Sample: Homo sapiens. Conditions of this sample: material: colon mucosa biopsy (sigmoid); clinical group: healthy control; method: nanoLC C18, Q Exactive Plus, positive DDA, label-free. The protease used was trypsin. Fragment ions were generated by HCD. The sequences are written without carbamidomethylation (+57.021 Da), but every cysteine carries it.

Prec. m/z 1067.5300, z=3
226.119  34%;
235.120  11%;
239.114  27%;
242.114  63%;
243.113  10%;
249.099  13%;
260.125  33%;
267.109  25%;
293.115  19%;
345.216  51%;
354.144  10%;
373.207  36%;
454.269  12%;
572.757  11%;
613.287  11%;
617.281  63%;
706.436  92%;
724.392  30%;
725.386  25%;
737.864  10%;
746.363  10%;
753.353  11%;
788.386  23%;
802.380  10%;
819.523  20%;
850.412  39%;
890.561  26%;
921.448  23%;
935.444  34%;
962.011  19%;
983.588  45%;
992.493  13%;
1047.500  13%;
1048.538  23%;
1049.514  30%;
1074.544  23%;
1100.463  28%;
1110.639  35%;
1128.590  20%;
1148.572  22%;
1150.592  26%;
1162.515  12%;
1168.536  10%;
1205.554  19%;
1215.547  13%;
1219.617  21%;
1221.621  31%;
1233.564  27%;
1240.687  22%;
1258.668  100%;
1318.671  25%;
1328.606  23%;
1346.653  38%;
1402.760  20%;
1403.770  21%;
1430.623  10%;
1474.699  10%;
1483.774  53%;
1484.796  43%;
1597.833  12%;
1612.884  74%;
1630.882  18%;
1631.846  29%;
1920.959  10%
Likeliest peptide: EHSSLGHADLDALQQNPQPLIFHMEMLK selected as M+1
How sure: 75%
Alternatives: EHSSLGHADLDALQQ[Deamidated]NPQPLIFHMEMLK 10%
Source protein: AH receptor-interacting protein (AIP, O00170)
Location: 129-156
Taxon: Homo sapiens
Fragment matches (first sequence): y6 at 788.386; y7 at 935.444; y8 at 1048.538; y10 at 1258.668; y12 at 1483.774; y13 at 1597.833; b2 at 267.109; b3 at 354.144; b10 at 1047.500; b11 at 1162.515; b12 at 1233.564; b12^2 at 617.281; b13 at 1346.653; b14 at 1474.699; b14^2 at 737.864; y10-18 at 1240.687; b2-18 at 249.099; b11-18^2 at 572.757; b12-18 at 1215.547; b13-18 at 1328.606; a2 at 239.114; a12 at 1205.554